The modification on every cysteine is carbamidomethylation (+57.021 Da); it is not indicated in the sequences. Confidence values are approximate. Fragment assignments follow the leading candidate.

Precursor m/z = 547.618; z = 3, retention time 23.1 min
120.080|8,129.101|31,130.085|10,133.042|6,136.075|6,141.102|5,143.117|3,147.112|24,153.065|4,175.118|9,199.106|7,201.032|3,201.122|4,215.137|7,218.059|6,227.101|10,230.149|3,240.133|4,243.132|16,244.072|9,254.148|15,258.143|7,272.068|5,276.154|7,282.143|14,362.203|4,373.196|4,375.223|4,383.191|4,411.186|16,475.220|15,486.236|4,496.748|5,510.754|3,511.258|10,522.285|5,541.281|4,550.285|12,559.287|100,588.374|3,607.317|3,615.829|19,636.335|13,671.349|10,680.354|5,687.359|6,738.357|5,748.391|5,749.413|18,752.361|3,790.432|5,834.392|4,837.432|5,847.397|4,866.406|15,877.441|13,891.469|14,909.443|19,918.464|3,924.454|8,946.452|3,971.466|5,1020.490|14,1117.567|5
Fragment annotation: 147.11: y1 +K, 790.43: y6, 891.47: y7 +T, 1117.57: y9 +PE, 559.29: y9++, 615.83: y10++ +L, 680.35: y11++ +E, 282.14: b3 +E(-h2o)GL, 411.19: b4 +E, 129.10: y1-H2O, 130.09: y1-NH3, 550.29: y9-H2O++, 607.32: y10-NH3++, 671.35: y11-H2O++, 254.15: a3, 383.19: a4, 199.11: int(PE-CO), 215.14: int(LE-CO), 227.10: int(PE), 230.15: int(EK-CO), 240.13: int(EK-H2O), 243.13: int(LE), 258.14: int(EK)
Assignment: E(-h2o)GLELPETEEEKKK
Match confidence: long shot, 20%
Runners-up: EGLE(-h2o)LPETEEEKKK (long shot, 20%)
The site of the modification is ambiguous.

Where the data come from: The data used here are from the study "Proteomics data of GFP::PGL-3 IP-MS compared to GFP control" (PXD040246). The sample originates from Caenorhabditis elegans. Conditions of this sample: material: embryos; treatment: heat stress (26 °C); extract: GFP-Trap immunoprecipitation. The digesting enzyme was trypsin. Setup: Orbitrap Exploris 480, HCD.